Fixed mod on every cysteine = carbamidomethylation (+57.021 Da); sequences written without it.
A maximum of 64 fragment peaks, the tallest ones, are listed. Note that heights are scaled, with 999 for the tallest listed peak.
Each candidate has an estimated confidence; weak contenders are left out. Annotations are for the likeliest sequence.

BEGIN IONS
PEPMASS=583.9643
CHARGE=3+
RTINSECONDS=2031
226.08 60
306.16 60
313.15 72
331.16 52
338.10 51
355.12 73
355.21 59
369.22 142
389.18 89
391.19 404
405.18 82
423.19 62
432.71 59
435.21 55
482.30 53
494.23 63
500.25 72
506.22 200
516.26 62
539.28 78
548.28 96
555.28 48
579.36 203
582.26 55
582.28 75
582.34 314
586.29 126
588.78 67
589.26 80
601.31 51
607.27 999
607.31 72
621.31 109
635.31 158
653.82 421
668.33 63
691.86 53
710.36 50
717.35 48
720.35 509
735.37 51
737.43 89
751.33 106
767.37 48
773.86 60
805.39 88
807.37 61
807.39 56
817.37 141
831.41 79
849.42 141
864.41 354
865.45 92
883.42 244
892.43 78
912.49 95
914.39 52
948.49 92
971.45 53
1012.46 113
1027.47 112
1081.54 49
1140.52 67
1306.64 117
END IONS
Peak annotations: 313.15 -> b3-18; 331.16 -> b3; 539.28 -> y5; 653.82 -> y11(2+); 668.33 -> y6; 710.36 -> y12(2+); 805.39 -> y7; 1081.54 -> y9; 1306.64 -> y11
First choice: TTQIPQYLHEAGYTK [strong, 90%]
Precursor mass error: -1.3 ppm
Explained intensity: 13%
Bond coverage: 6 of 14
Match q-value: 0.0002
Precursor neutral mass: 1748.871 Da
Order not fixed by the main ion series: T1-Q3, P5-Q6, Y7-L8, A11-K15

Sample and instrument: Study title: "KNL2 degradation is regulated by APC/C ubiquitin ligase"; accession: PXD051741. Source species: Arabidopsis thaliana. The sample: extract: IgG bead affinity purification, in-gel tryptic digest. The protease used was trypsin. MS instrument: maXis.